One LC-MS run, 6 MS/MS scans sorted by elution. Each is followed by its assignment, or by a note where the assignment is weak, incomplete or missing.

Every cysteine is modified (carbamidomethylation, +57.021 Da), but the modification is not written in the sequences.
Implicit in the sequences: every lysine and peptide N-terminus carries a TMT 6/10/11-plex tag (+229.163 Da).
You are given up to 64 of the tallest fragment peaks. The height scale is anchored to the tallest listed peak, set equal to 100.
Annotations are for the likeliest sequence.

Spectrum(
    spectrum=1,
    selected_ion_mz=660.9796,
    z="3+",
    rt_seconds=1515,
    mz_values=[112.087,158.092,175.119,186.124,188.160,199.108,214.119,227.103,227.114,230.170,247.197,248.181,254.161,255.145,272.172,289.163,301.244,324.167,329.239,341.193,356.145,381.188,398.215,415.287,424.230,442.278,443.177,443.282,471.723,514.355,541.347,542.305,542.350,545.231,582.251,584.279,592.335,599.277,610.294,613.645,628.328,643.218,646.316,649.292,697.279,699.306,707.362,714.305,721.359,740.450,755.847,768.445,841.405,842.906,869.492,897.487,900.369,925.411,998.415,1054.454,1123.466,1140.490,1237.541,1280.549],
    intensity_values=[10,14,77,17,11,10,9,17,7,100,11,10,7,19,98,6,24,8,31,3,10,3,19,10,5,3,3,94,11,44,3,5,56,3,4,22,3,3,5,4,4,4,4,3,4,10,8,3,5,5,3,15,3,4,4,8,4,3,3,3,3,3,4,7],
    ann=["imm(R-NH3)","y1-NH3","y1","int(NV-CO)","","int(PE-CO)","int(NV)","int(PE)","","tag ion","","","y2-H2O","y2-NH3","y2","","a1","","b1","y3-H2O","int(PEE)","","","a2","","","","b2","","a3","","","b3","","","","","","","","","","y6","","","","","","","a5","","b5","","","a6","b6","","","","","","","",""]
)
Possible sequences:
1. VNVPEES[Phospho]RN[Deamidated]GETSPR: 0.65
2. VNVPEESRNGETS[Phospho]PR selected as M+1: 0.10

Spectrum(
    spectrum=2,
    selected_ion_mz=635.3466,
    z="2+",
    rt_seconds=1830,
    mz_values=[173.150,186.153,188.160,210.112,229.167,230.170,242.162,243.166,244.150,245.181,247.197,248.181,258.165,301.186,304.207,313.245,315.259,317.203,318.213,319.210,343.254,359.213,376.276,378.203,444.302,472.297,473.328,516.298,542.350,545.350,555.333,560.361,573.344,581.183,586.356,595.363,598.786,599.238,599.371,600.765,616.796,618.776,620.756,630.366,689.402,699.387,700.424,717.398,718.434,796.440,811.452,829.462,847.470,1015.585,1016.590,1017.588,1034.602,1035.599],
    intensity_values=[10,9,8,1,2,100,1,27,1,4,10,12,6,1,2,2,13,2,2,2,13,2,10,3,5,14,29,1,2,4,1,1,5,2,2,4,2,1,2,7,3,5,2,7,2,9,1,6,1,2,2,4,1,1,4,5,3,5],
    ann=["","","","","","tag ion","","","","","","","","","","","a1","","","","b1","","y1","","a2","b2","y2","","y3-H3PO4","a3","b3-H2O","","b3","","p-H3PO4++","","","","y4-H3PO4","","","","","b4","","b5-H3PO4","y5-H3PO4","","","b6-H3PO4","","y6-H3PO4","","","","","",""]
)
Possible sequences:
1. IETGS[Phospho]PK: 0.99
Organism: Homo sapiens

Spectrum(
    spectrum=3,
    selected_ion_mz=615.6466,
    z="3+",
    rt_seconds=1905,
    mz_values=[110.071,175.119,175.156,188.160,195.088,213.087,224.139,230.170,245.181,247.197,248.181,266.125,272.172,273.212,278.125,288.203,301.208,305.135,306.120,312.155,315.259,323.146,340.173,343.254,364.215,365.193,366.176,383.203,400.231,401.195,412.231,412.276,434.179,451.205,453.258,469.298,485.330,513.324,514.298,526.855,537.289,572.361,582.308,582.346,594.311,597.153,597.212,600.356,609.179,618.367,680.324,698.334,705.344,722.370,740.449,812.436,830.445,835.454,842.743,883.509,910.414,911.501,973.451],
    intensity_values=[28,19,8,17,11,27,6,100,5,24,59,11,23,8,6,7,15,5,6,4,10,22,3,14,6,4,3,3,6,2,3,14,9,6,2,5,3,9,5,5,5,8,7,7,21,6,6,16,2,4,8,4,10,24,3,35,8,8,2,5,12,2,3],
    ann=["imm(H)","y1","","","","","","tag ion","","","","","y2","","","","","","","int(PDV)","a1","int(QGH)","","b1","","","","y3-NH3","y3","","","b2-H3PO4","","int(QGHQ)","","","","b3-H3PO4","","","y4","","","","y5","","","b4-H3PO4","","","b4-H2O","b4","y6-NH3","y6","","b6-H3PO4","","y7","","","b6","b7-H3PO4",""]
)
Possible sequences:
1. LS[Phospho]TSPDVIQGHQPR selected as M+1: 0.80
2. LSTS[Phospho]PDVIQGHQPR selected as M+1: 0.10
3. LST[Phospho]SPDVIQGHQPR selected as M+1: 0.05
Too few site-determining ions to place the modification firmly.
Organism: Homo sapiens

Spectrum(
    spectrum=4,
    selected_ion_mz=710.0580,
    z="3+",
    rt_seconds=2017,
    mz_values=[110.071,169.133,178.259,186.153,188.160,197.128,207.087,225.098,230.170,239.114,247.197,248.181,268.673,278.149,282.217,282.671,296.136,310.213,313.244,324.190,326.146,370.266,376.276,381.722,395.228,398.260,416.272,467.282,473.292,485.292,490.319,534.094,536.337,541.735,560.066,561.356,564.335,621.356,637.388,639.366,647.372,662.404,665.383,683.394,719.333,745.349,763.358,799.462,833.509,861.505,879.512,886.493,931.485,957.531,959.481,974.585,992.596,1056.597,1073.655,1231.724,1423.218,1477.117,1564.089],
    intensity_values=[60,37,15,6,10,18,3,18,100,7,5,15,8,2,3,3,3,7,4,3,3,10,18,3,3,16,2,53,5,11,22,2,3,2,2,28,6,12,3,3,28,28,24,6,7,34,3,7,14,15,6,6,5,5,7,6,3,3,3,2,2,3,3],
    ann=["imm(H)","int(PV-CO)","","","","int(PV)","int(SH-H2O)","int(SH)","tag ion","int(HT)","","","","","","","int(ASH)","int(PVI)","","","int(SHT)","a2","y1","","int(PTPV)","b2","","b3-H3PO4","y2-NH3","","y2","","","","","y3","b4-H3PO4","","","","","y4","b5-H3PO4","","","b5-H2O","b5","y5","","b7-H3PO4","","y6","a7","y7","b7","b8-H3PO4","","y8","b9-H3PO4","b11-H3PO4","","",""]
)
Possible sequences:
1. PAS[Phospho]PTPVIVASHTANK: 0.98
Organism: Homo sapiens

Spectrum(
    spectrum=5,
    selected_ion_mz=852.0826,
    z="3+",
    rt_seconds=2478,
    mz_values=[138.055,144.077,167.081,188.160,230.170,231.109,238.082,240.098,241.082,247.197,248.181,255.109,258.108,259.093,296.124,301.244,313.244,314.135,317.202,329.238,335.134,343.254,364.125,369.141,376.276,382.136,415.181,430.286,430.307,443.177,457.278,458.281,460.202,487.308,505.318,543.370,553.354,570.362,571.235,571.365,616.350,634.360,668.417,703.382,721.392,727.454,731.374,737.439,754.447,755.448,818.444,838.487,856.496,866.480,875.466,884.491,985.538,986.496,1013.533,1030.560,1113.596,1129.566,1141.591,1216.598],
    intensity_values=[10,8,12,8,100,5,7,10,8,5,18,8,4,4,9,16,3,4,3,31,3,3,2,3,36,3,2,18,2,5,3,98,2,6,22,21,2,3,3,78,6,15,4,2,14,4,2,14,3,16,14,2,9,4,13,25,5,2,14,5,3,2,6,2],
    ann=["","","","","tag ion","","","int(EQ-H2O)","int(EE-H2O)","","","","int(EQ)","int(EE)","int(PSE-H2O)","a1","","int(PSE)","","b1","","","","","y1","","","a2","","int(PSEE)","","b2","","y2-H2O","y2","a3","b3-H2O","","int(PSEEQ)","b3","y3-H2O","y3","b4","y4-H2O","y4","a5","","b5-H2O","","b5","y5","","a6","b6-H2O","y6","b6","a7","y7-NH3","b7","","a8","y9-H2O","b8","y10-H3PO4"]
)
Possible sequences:
1. VELPSEEQVS[Phospho]GSQGPSEEK: 0.55
2. VELPSEEQVSGS[Phospho]QGPSEEK: 0.45
Too few site-determining ions to place the modification firmly.
Organism: Homo sapiens

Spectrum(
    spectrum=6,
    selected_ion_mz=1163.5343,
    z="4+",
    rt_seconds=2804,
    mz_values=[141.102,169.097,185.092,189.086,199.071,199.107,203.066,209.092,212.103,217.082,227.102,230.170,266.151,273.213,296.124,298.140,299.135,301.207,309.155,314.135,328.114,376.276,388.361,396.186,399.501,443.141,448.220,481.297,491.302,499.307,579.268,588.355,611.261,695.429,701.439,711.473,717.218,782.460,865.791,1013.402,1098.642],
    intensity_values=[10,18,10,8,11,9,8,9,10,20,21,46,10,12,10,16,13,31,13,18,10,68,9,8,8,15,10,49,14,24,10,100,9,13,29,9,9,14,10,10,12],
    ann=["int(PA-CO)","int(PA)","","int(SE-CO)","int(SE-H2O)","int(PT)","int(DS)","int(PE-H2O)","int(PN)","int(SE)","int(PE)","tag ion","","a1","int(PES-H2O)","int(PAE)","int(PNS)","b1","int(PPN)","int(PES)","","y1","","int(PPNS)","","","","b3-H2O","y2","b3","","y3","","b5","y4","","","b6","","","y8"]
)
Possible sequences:
1. APTPVSASSEVS[Phospho]PESQEDSETPAEEDSGSEQPPNSVLPDK selected as M+2: 0.20
2. APTPVSASSEVSPESQEDSET[Phospho]PAEEDSGSEQPPNSVLPDK selected as M+2: 0.10
3. APTPVSAS[Phospho]SEVSPESQEDSETPAEEDSGSEQPPNSVLPDK selected as M+2: 0.10
4. APTPVSASS[Phospho]EVSPESQEDSETPAEEDSGSEQPPNSVLPDK selected as M+2: 0.05
Too few site-determining ions to place the modification firmly.

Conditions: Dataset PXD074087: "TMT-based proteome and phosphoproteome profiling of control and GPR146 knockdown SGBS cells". The sample is from Homo sapiens. Sample conditions: strain: SGBS; material: preadipocyte cells; extract: TiO2-enriched phosphopeptides; multiplexed conditions: control and GPR146 knockdown, 3 replicates each. Digestion protease: trypsin. Acquired on Orbitrap Fusion Lumos with HCD.